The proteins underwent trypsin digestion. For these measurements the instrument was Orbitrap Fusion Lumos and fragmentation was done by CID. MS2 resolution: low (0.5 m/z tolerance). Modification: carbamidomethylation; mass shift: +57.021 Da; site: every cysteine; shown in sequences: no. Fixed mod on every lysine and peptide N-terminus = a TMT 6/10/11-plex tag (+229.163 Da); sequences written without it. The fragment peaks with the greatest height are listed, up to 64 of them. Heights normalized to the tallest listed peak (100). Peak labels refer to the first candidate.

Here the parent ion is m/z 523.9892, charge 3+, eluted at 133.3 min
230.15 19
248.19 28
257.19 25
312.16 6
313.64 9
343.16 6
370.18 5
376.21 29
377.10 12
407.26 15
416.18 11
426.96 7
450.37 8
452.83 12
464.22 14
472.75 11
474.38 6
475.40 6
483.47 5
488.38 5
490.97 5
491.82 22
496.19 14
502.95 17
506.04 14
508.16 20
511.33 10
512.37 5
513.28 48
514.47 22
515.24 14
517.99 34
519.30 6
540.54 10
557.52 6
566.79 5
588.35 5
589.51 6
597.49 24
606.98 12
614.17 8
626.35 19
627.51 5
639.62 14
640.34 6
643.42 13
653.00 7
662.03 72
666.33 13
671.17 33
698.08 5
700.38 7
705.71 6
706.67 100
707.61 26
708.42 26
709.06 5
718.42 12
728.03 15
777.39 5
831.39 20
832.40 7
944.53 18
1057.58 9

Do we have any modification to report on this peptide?
No, none.

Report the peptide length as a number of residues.
10 residues in total.

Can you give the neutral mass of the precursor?
By the relation M = (m/z − 1.00728) × 3, M is 1568.946 Da.

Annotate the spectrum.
[(257.19, "y2++"), (313.64, "y3++"), (370.18, "y4++"), (376.21, "y1"), (407.26, "b6-H2O++"), (416.18, "b6++"), (426.96, "y5++"), (472.75, "b7++"), (506.04, "y7++"), (513.28, "y2"), (514.47, "y2 iso1"), (517.99, "p-H2O+++"), (626.35, "y3"), (627.51, "y3 iso1"), (700.38, "b5-H2O"), (718.42, "b5"), (831.39, "b6"), (832.40, "b6 iso1"), (944.53, "b7"), (1057.58, "b8")]

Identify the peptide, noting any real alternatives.
  GLCGTILIHK	98%